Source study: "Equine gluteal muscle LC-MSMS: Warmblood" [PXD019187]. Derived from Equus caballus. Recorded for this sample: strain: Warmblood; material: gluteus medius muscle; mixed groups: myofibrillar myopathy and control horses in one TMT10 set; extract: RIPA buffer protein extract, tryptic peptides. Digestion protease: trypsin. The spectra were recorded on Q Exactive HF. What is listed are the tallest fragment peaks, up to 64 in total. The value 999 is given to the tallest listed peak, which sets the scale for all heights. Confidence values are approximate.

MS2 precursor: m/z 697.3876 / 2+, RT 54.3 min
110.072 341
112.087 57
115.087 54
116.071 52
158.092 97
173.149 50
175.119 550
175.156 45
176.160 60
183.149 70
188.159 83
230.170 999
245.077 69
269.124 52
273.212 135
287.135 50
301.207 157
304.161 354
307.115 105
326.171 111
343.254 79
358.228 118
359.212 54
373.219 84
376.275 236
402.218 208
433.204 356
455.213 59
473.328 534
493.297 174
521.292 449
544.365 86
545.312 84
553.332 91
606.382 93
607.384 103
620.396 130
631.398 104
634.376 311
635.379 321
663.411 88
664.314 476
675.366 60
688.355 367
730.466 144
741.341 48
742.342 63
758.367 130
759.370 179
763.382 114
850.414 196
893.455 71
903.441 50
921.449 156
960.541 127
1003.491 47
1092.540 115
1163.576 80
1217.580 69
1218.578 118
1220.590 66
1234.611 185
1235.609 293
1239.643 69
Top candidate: [+229.1629]-GDFDVSAPK[+229.1629]
P(correct): 0.99
Modifications: a TMT 6/10/11-plex tag on the N-terminus and a TMT 6/10/11-plex tag on K9
Chemical formula: C57[13C]8H102N12[15N]2O19
Theoretical neutral mass: 1392.7655 Da
Explained intensity: 36%
Backbone bonds with an ion: 6 of 8
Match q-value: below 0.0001
Taxon: Equus caballus
Order not fixed by the main ion series: G1-D2, F3-D4
Peak assignments: whole tag (230.170), y1 (376.275), b2 (402.218), y2 (473.328), a3 (521.292), y3 (544.365), y4 (631.398), b4 (664.314), y5 (730.466), b5 (763.382), b6 (850.414), a7 (893.455), b7-H2O (903.441), b7 (921.449)